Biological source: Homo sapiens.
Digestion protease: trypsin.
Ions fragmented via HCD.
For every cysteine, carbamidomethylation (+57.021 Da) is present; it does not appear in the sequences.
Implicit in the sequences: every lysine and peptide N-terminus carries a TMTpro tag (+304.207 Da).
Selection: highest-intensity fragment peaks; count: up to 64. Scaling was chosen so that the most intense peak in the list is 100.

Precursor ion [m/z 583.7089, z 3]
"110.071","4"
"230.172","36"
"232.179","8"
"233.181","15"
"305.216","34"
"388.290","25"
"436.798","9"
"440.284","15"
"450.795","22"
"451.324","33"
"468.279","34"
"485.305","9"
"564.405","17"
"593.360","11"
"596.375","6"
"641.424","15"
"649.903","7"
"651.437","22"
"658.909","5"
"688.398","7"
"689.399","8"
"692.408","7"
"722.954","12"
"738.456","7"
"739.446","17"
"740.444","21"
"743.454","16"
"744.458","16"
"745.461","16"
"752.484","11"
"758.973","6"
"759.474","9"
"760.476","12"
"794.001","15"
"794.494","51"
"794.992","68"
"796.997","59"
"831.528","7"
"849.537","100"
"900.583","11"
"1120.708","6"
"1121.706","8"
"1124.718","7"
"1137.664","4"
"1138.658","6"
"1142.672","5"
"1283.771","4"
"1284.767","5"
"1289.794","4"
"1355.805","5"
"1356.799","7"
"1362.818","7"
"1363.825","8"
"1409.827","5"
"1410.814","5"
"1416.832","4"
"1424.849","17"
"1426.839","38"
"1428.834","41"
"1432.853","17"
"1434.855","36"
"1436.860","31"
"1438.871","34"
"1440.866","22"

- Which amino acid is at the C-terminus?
  K, lysine.

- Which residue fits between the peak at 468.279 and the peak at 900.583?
  The gap comes to 432.304. The residue that fits is lysine (K) with a TMTpro tag, residue mass 432.302.

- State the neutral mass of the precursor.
  1748.105 Da; that is (m/z − 1.00728) times 3.

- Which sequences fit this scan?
  YKPTSLK - almost certain, 99%

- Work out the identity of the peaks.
  - 305.22: cleaved tag
- 440.28: a1
- 450.80: b2++
- 451.32: y1
- 468.28: b1
- 564.41: y2
- 593.36: b5++
- 641.42: y6++
- 649.90: b6++
- 651.44: y3
- 752.48: y4
- 831.53: y5-H2O
- 849.54: y5
- 900.58: b2